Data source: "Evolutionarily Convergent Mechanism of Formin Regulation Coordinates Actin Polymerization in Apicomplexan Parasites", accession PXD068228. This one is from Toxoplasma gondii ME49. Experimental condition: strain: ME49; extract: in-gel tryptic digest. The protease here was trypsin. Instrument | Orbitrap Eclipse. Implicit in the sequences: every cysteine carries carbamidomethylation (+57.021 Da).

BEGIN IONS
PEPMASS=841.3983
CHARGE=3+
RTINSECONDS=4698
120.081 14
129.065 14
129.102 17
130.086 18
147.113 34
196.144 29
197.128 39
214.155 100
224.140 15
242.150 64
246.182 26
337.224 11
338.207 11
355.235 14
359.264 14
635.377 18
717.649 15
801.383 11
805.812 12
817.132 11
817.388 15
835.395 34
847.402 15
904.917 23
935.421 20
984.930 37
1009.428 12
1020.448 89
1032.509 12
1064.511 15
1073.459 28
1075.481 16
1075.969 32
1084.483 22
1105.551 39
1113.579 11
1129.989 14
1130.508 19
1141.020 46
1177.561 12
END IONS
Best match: QILQACDDEEELRGDDFELVK
Confidence: almost certain
Elemental formula: C106H168N28O41S | Cleavages seen: 11 of 20 | From protein: RNA polymerase I specific transcription initiation factor RRN3 (TGME49_238880, S8F4W9) | Residues: 656-676 | Observed mass: 2521.173 Da | Residues whose order the peaks leave open: Q1-I2, D8-E9, E10-D16, F17-E18
Ions assigned: 120.081 imm(F), 129.102 y1-H2O, 130.086 y1-NH3, 147.113 y1, 214.155 a2, 224.140 b2-H2O, 242.150 b2, 246.182 y2, 337.224 b3-H2O, 338.207 b3-NH3, 355.235 b3, 359.264 y3, 635.377 y5, 835.395 precursor-H2O+++, 847.402 y14++, 904.917 y15++, 984.930 y16++, 1009.428 b17-NH3++, 1020.448 y17++, 1073.459 b9, 1075.481 y18-H2O++, 1075.969 y18-NH3++, 1084.483 y18++, 1129.989 b19-H2O++, 1141.020 y19++